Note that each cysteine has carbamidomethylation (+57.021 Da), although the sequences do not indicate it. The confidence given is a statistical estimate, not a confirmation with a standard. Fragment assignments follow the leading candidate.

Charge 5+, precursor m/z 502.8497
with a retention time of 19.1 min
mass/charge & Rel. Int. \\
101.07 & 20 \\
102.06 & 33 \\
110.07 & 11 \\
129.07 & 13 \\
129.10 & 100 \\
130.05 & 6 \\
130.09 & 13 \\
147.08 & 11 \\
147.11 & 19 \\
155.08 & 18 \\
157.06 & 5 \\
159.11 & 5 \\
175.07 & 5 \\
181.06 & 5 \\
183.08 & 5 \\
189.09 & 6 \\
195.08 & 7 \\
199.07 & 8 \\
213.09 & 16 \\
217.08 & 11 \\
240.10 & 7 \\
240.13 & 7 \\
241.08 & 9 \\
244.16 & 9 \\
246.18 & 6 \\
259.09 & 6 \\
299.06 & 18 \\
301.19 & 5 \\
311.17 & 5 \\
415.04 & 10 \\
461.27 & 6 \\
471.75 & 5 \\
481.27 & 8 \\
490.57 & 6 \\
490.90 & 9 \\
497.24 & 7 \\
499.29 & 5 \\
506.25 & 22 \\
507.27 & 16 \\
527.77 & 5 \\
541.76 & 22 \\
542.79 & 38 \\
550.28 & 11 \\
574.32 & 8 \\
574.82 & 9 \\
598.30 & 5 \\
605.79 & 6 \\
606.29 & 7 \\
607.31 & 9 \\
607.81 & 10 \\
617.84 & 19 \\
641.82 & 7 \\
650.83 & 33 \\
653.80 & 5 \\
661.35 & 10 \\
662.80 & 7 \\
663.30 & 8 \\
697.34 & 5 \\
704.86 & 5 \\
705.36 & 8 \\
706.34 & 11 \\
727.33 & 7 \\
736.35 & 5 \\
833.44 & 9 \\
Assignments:
* 147.11 = y1
* 244.16 = y2
* 301.19 = y3
* 499.29 = y5
* 471.75 = y9^2
* 507.27 = y10^2
* 542.79 = y11^2
* 607.31 = y12^2
* 650.83 = y13^2
* 506.25 = b10^2
* 541.76 = b11^2
* 605.79 = b12^2
* 129.10 = y1-H2O
* 130.09 = y1-NH3
* 598.30 = y12-H2O^2
* 641.82 = y13-H2O^2
* 240.13 = b2-H2O
* 705.36 = b6-H2O
* 497.24 = b10-H2O^2
* 101.07 = imm(Q)
* 102.06 = imm(E)
* 110.07 = imm(H)
* 606.29 = b12^2 13C
* 607.81 = y12^2 13C
Likeliest peptide: KEKEHASGSGAQSEAAGRTEPTGPK (prob. 90%)
PTMs: none | Calculated mass: 2509.2157 Da | Mass error: -1.4 ppm | Explained intensity: 56% | Order not shown by the fragments: K1-G10, G17-E20, P21-T22

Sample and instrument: Sample from Homo sapiens. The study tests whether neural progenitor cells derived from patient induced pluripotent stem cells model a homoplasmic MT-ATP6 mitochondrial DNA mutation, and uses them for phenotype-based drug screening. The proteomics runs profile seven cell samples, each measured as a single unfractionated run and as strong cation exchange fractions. Digestion enzyme: trypsin. Ion dissociation was performed by HCD.